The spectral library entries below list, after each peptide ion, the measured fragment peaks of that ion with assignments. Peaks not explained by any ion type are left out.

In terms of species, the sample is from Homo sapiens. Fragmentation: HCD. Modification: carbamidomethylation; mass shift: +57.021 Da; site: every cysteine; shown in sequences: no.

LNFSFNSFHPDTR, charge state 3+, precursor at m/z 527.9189
110.07, 11 (imm(H))
120.08, 50 (imm(F))
200.14, 8 (a2)
207.11, 16 (int(FS-CO))
211.11, 17 (b2-NH3)
228.13, 39 (b2)
234.12, 9 (int(NF-CO))
235.11, 13 (int(FS))
262.12, 11 (int(NF))
276.17, 100 (y2)
487.23, 11 (y8 2+)
488.25, 66 (y4)
560.76, 23 (y9 2+)
604.28, 18 (y10 2+)
625.30, 25 (y5)
677.82, 23 (y11 2+)
772.37, 17 (y6)
859.41, 19 (y7)
973.45, 17 (y8)
1120.53, 9 (y9)
1207.54, 7 (y10)
1208.54, 10 (y10 13C)
How sure: secure

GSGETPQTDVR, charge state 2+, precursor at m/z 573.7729
102.06, 2 (imm(E))
117.07, 4 (a2)
145.06, 4 (b2)
159.08, 4 (int(GE-CO))
175.12, 10 (y1)
184.07, 10 (b3-H2O)
187.07, 14 (int(GE))
202.08, 2 (b3)
226.12, 5 (int(PQ))
256.09, 2 (int(SGE-H2O))
270.11, 4 (int(GET-H2O))
274.10, 4 (int(SGE))
274.19, 43 (y2)
288.12, 7 (int(GET))
303.13, 7 (a4)
313.12, 4 (b4-H2O)
331.13, 5 (b4)
358.19, 21 (y6 2+)
399.71, 2 (y7-H2O 2+)
408.72, 6 (y7 2+)
414.16, 9 (b5-H2O)
432.17, 5 (b5)
442.19, 8 (int(PQTD))
490.26, 9 (y4)
492.74, 2 (y9-H2O 2+)
618.32, 9 (y5)
697.36, 2 (y6-H2O)
715.37, 100 (y6)
816.42, 23 (y7)
1002.49, 7 (y9)
How sure: secure